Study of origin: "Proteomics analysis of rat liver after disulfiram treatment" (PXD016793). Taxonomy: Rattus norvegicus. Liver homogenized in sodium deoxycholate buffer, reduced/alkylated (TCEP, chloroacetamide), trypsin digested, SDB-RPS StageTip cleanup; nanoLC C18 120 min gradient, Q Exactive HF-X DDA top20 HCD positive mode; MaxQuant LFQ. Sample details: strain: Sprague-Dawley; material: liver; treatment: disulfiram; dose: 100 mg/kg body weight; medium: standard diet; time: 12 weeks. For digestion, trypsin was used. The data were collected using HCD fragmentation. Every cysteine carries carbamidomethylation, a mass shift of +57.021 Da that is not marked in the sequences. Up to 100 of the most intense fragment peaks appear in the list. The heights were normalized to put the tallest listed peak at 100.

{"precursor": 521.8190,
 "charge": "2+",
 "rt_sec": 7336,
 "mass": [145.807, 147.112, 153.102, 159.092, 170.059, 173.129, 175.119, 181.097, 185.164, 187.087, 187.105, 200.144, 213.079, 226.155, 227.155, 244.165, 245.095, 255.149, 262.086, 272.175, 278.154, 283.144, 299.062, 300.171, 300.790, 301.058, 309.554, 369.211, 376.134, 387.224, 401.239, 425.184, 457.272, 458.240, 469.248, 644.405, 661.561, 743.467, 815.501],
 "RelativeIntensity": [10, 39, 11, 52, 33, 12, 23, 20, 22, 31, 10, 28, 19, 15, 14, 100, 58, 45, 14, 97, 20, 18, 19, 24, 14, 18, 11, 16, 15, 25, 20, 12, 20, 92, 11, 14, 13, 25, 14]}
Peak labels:
147.112,y1 +K
244.165,y2 +P
644.405,y6
743.467,y7 +V
300.171,b2 +WI
226.155,y2-H2O
227.155,y4-NH3 2+
272.175,a2
387.224,int IVSS
401.239,int SSLI
159.092,immonium W
Candidates, best first:
#1 WIVSSLIPK (secure)
Molecular formula: C51H83N11O12 | Monoisotopic mass: 1041.6223 Da | Error: +1.1 ppm | Explained intensity: 40%